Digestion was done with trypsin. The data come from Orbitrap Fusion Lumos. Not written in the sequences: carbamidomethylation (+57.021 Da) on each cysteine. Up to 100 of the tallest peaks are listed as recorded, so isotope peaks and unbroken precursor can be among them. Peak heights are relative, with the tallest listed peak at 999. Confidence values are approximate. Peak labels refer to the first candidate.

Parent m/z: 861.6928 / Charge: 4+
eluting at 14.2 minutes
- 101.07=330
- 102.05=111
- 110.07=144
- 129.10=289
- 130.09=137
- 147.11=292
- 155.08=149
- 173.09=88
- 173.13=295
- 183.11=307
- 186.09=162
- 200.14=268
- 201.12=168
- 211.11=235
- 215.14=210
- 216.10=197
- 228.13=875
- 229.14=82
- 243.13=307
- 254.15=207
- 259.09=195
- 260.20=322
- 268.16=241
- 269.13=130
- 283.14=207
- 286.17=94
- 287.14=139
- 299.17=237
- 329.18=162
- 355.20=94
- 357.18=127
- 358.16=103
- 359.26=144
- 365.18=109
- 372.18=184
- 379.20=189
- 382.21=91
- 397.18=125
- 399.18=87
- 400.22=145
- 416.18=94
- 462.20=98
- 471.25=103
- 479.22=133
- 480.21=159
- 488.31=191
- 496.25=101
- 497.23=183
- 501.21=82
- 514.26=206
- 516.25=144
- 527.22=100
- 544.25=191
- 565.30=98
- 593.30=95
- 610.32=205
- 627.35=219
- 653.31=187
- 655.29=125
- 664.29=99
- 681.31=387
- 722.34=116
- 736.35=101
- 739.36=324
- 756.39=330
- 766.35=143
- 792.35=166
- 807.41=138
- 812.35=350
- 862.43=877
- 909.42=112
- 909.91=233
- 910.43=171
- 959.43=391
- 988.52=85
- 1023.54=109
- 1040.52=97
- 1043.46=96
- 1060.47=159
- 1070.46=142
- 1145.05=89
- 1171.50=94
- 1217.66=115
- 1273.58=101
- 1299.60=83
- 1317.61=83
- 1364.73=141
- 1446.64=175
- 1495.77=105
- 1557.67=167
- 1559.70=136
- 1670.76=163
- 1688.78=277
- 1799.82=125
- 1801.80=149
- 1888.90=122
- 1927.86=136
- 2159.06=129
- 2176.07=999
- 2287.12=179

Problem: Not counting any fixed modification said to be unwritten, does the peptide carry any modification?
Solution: No reportable modification.

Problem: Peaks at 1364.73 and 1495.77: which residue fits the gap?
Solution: A difference of 131.04 is observed; it matches methionine (M), residue mass 131.04.

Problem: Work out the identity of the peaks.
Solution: 147.11 y1 | 260.20 y2 | 359.26 y3 | 488.31 y4 | 988.52 y8 | 1217.66 y10 | 1364.73 y11 | 1495.77 y12 | 2176.07 y18 | 228.13 b2 | 299.17 b3 | 400.22 b4 | 514.26 b5 | 627.35 b6 | 756.39 b7 | 129.10 y1-H2O | 130.09 y1-NH3 | 2159.06 y18-NH3 | 2287.12 y19-NH3 | 211.11 b2-NH3 | 382.21 b4-H2O | 496.25 b5-H2O | 497.23 b5-NH3 | 610.32 b6-NH3 | 739.36 b7-NH3 | 1023.54 b10-H2O | 200.14 a2 | 268.16 internal LAT-H2O | 283.14 internal QPG | 286.17 internal LAT | 287.14 internal NAT | 329.18 internal TNI | 357.18 internal NIE | 358.16 internal EEV | 372.18 internal EEL | 399.18 internal NFH | 416.18 internal FHM | 471.25 internal LEEV | 544.25 internal PGQNF | 681.31 internal PGQNFH | 101.07 imm(Q) | 102.05 imm(E) | 110.07 imm(H) | 229.14 b2 M+1

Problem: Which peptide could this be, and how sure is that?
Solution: LNATNIELATVQPGQNFHMFTKEELEEVIK
P(correct): 99%